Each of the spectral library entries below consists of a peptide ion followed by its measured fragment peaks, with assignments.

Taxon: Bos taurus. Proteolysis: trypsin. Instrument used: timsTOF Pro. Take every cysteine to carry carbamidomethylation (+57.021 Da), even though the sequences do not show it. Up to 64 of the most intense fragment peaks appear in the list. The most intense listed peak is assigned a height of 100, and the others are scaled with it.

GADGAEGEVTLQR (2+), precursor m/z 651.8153
244.092 10 b3
255.109 3
270.109 5
301.114 4 b4
303.175 4 y2
327.149 5
344.154 7 a5
354.132 10
356.155 3
372.146 6 b5
373.157 3
386.136 3
392.641 3
399.144 6
403.011 3
413.131 3
416.249 4
416.261 3 y3
417.260 5
419.150 3
423.725 3
426.185 4
446.463 3
470.223 3
478.974 7
482.258 4
492.755 3 y9-H2O(2+)
501.189 13 b6
517.308 33 y4
530.775 3
548.202 3
551.651 6
558.218 3 b7
578.775 3 y11-H2O(2+)
587.778 3 y11(2+)
598.211 3
606.284 3
610.448 3
616.218 3
616.376 41 y5
623.304 3 y12(2+)
630.267 3
640.253 5
642.814 6 p-H2O(2+)
669.239 4 b8-H2O
673.838 3
745.418 18 y6
750.904 3
768.298 3
784.418 7 y7-H2O
802.434 100 y7
804.333 4
858.441 3
887.376 4 b10
913.472 12 y8-H2O
931.480 61 y8
1002.524 17 y9
1041.532 4 y10-H2O
1059.535 11 y10
1176.565 7
1184.541 3
1285.605 11
1301.467 5
1599.828 5
Match probability: 0.99